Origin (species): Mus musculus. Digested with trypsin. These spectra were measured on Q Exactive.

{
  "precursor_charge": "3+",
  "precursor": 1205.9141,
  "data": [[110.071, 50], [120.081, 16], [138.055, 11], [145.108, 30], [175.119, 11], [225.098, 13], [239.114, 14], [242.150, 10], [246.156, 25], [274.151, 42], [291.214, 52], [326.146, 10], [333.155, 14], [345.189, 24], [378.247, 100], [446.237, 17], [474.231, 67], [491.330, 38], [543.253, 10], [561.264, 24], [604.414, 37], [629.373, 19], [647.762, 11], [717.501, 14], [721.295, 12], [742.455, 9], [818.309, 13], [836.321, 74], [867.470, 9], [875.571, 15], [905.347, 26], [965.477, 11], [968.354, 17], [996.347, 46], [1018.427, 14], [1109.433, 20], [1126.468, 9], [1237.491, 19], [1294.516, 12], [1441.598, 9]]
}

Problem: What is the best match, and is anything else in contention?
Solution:
  [+144.1021]-EAESC[+57.0215]DC[+57.0215]LQGFQLTHSLGGGTGSGM[+15.9949]GTLLISK[+144.1021] | secure

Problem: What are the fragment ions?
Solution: 291.214: y1 | 378.247: y2 | 491.330: y3 | 604.414: y4 | 717.501: y5 | 875.571: y7 | 274.151: b1 | 345.189: b2 | 474.231: b3 | 561.264: b4 | 721.295: b5 | 836.321: b6 | 996.347: b7 | 1109.433: b8 | 1237.491: b9 | 1294.516: b10 | 1441.598: b11 | 543.253: b4-H2O | 818.309: b6-H2O | 246.156: a1 | 446.237: a3 | 968.354: a7 | 225.098: internal HS | 239.114: internal TH | 242.150: internal LQ | 326.146: internal THS | 333.155: internal QGF | 110.071: imm(H) | 120.081: imm(F) | 145.108: intact tag

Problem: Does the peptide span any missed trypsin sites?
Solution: None were missed.

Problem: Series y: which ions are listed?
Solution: y1, y2, y3, y4, y5 and y7.